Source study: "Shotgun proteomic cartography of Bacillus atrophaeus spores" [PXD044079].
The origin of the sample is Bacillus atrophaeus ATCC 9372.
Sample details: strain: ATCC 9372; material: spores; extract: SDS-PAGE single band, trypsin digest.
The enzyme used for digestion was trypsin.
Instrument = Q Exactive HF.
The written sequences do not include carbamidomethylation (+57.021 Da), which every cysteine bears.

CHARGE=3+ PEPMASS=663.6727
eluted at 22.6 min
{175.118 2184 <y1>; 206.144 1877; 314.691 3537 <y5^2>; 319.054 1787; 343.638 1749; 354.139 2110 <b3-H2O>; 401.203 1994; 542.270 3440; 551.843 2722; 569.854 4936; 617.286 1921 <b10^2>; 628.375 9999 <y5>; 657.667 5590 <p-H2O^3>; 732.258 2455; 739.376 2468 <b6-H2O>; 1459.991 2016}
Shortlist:
#1 ENQEKKPYTDQPDIKR, probability 0.60
Observed mass: 1987.996 Da